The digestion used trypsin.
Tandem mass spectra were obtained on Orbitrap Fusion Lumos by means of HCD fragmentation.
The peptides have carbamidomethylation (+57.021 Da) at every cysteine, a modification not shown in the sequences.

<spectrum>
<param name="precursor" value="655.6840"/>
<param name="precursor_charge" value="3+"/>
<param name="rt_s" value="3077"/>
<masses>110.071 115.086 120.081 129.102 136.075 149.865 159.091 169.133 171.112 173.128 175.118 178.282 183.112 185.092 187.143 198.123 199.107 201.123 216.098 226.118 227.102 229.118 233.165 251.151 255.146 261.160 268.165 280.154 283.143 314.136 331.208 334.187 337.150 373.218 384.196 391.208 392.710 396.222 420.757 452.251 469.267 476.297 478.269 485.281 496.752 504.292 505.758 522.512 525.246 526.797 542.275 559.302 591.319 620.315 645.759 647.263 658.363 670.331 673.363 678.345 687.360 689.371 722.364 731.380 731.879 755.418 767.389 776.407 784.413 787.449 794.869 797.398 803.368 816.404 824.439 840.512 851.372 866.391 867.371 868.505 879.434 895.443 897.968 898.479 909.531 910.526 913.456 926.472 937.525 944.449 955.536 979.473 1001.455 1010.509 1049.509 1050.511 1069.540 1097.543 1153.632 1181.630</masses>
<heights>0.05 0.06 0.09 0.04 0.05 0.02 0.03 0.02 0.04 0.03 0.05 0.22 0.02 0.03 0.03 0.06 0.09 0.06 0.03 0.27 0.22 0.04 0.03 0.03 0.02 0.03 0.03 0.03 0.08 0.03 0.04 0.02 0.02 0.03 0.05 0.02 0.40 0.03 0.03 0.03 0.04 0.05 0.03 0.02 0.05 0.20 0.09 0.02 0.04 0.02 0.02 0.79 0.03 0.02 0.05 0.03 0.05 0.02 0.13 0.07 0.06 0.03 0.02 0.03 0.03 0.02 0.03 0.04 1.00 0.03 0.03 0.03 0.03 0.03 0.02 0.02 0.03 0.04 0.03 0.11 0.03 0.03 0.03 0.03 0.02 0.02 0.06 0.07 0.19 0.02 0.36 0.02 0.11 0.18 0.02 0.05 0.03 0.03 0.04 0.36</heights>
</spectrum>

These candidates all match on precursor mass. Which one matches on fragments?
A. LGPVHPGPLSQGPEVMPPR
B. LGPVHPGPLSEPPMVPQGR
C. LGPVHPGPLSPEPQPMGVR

Candidate C.

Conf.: confident
Ion assignments: 110.071 is imm(H), 171.112 is b2, 173.128 is internal-LS-CO, 175.118 is y1, 183.112 is internal-LS-H2O, 185.092 is internal-SP, 198.123 is internal-PQ-CO, 199.107 is internal-PE-CO, 201.123 is internal-LS, 226.118 is internal-PQ, 227.102 is internal-PE, 268.165 is b3, 280.154 is y5 2+, 314.136 is internal-SPE, 331.208 is y3, 334.187 is internal-PVH, 384.196 is y7-NH3 2+, 391.208 is internal-GPVH, 392.710 is y7 2+, 452.251 is internal-PGPLS, 469.267 is b10-H2O 2+, 476.297 is a5, 478.269 is b10 2+, 496.752 is y9-H2O 2+, 504.292 is b5, 505.758 is y9 2+, 526.797 is b11 2+, 542.275 is y5-NH3, 559.302 is y5, 591.319 is b12 2+, 658.363 is b7, 670.331 is y6-NH3, 687.360 is y6, 731.380 is y14 2+, 731.879 is y14 2+ M+1, 755.418 is b8, 767.389 is y7-NH3, 784.413 is y7, 840.512 is a9, 868.505 is b9, 895.443 is y8-H2O, 897.968 is y17 2+, 913.456 is y8, 926.472 is y18 2+, 937.525 is b10-H2O, 955.536 is b10, 1010.509 is y9, 1097.543 is y10, 1153.632 is a12, 1181.630 is b12